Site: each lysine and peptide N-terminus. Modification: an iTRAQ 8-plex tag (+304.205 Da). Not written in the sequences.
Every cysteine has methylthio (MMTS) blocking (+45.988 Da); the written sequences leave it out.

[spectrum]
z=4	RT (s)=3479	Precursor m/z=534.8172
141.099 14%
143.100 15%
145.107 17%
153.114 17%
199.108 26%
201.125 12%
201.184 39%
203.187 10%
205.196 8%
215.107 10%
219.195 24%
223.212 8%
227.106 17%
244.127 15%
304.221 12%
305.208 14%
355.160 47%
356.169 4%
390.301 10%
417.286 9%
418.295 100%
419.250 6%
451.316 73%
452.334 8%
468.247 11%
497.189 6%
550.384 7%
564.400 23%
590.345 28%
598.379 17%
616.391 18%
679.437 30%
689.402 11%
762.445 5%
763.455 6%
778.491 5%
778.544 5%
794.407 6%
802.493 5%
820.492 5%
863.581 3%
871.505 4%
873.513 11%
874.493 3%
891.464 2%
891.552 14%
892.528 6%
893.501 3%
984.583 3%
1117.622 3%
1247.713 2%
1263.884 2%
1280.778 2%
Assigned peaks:
y(1) 451.316
y(2) 564.400
y(3) 679.437
y(4) 778.491
b(1) 418.295
b(3) 616.391
b(4) 763.455
b(5) 820.492
b(8) 1117.622
b(3)-H2O 598.379
b(6)-H2O 873.513
a(1) 390.301
internal PEQ 355.160
First choice: LPTFGAPEQLVDLK
P(correct): 99%
PTMs: only the fixed ones; Explained intensity: 46%; Bonds covered: 9 of 13; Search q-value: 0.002; Species: Homo sapiens; Stretches of unproven order: P2-T3, A6-E8, Q9-L10

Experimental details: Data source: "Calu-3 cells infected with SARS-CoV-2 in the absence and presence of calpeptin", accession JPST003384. Taxon: Homo sapiens. Recorded for this sample: strain: Calu-3; material: cells. Digestion: trypsin. Acquisition instrument: TripleTOF 5600.